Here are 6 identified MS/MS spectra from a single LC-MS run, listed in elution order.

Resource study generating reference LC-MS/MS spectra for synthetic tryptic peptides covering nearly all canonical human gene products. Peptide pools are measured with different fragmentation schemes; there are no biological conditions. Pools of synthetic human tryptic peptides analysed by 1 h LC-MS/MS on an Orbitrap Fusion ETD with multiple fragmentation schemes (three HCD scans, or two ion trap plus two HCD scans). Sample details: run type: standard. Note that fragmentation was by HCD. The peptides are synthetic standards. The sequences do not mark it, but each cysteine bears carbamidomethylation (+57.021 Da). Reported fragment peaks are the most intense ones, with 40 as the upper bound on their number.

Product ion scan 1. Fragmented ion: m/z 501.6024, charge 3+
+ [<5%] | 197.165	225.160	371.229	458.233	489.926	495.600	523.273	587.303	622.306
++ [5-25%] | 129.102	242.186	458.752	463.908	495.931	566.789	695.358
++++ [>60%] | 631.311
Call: LKESEARASEQVR
Match confidence: 0.90
Alternatives: none found
PTMs: none
Matched intensity: 85%
Neutral mass: 1501.785 Da
Labelled peaks: y8(2+) (458.752), y9(2+) (523.273), y10(2+) (566.789), y11(2+) (631.311), y12(2+) (695.358), y12(3+) (463.908), b2 (242.186), b3 (371.229), b5 (587.303), y11-H2O(2+) (622.306), b2-NH3 (225.160), parent-H2O(3+) (495.600), parent-NH3(3+) (495.931)

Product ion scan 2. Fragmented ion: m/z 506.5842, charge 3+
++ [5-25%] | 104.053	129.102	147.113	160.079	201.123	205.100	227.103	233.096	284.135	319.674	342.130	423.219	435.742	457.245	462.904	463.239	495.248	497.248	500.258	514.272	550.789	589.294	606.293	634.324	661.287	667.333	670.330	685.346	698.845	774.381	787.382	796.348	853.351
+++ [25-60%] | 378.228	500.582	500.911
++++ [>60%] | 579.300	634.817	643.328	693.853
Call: MTQGTEDLKGPGQR
Match confidence: 0.99
Alternatives: none found
PTMs: none
Matched intensity: 72%
Neutral mass: 1516.731 Da
Labelled peaks: y4 (457.245), y5 (514.272), y7(2+) (378.228), y8(2+) (435.742), y9(2+) (500.258), y10(2+) (550.789), y11(2+) (579.300), y12(2+) (643.328), y13(2+) (693.853), y13(3+) (462.904), b2 (233.096), y5-NH3 (497.248), y12-H2O(2+) (634.324), y12-NH3(2+) (634.817), y13-NH3(2+) (685.346), a2 (205.100), parent-H2O(3+) (500.582), parent-NH3(3+) (500.911), imm(M) (104.053), y13(3+) isotope (463.239)

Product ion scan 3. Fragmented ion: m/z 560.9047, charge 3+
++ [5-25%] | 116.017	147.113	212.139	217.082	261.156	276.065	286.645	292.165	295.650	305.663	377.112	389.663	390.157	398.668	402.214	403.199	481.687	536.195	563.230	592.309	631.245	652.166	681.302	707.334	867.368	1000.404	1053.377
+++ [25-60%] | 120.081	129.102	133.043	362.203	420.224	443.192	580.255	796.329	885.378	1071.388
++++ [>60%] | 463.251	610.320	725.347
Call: KYQCTDCDFTTNK
Match confidence: 0.99
Alternatives: none found
PTMs: only the fixed ones
Matched intensity: 93%
Neutral mass: 1679.692 Da
Labelled peaks: y1 (147.113), y2 (261.156), y3 (362.203), y4 (463.251), y5 (610.320), y5(2+) (305.663), y6 (725.347), y7 (885.378), y7(2+) (443.192), y8 (1000.404), y10(2+) (631.245), b2 (292.165), b3 (420.224), b4 (580.255), b5 (681.302), b6 (796.329), b6(2+) (398.668), b8 (1071.388), b8(2+) (536.195), y1-H2O (129.102), y5-H2O (592.309), y6-H2O (707.334), y7-H2O (867.368), b3-H2O (402.214), b3-NH3 (403.199), b4-NH3 (563.230), b6-H2O(2+) (389.663), b6-NH3(2+) (390.157), b8-H2O (1053.377), internal TD (217.082), internal DC (276.065), internal CTD (377.112), imm(F) (120.081), imm(C(cam)) (133.043)

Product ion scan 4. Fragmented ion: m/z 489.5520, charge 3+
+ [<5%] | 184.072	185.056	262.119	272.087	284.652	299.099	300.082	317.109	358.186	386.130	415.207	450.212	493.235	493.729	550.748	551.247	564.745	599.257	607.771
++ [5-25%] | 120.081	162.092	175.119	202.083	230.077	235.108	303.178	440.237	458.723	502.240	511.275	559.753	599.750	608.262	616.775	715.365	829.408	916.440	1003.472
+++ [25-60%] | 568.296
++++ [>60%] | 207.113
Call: SFNDSSNFGAHQR
Match confidence: 0.99
Alternatives: none found
PTMs: none
Matched intensity: 92%
Neutral mass: 1465.634 Da
Labelled peaks: y1 (175.119), y2 (303.178), y3 (440.237), y4 (511.275), y5 (568.296), y5(2+) (284.652), y6 (715.365), y6(2+) (358.186), y7 (829.408), y7(2+) (415.207), y8 (916.440), y8(2+) (458.723), y9 (1003.472), y9(2+) (502.240), y10(2+) (559.753), y11(2+) (616.775), b2 (235.108), y8-NH3(2+) (450.212), y9-H2O(2+) (493.235), y9-NH3(2+) (493.729), y10-H2O(2+) (550.748), y11-H2O(2+) (607.771), y11-NH3(2+) (608.262), a2 (207.113), internal SN-H2O (184.072), internal SN (202.083), internal ND (230.077), internal FN (262.119), internal NDS-H2O (299.099), internal NDS (317.109), imm(F) (120.081)

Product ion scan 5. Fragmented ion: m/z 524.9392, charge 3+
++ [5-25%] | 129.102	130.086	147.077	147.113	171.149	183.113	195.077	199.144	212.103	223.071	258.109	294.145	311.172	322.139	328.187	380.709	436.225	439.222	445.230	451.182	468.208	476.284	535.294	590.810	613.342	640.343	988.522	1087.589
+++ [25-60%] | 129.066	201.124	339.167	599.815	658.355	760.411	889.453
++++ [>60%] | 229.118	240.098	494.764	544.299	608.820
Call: EQVEVVEFHSNKK
Match confidence: 0.99
Alternatives: none found
PTMs: none
Matched intensity: 83%
Neutral mass: 1571.796 Da
Labelled peaks: y1 (147.113), y4 (476.284), y5 (613.342), y6 (760.411), y6(2+) (380.709), y7 (889.453), y7(2+) (445.230), y8 (988.522), y8(2+) (494.764), y9 (1087.589), y9(2+) (544.299), y10(2+) (608.820), y11(2+) (658.355), b2 (258.109), y1-H2O (129.102), y1-NH3 (130.086), y7-H2O(2+) (436.225), y9-H2O(2+) (535.294), y10-H2O(2+) (599.815), b2-H2O (240.098), b3-H2O (339.167), b4-H2O (468.208), internal VV-CO (171.149), internal VV (199.144), internal VE-CO (201.124), internal VE (229.118), internal VEV (328.187)

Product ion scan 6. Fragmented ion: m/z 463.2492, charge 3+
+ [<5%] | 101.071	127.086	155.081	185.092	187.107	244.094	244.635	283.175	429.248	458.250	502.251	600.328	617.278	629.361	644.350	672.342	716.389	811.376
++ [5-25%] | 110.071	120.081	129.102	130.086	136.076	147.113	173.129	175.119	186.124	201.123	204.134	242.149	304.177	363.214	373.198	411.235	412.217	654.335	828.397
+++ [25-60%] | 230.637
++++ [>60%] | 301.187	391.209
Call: RFSPPSSSLQPGK
Match confidence: 0.99
Alternatives: none found
PTMs: none
Matched intensity: 83%
Neutral mass: 1386.726 Da
Labelled peaks: y1 (147.113), y2 (204.134), y3 (301.187), y4 (429.248), y6 (629.361), y7 (716.389), b2 (304.177), b3 (391.209), b4(2+) (244.635), b6 (672.342), y1-H2O (129.102), y1-NH3 (130.086), y2-H2O (186.124), y2-NH3 (187.107), y3-H2O (283.175), y4-H2O (411.235), y4-NH3 (412.217), b3-H2O (373.198), b6-H2O (654.335), b8-H2O (828.397), a3 (363.214), a6 (644.350), internal PG-CO (127.086), internal PG (155.081), internal SL-CO (173.129), internal SP (185.092), internal SL (201.123), internal LQ (242.149), imm(Q) (101.071), imm(F) (120.081)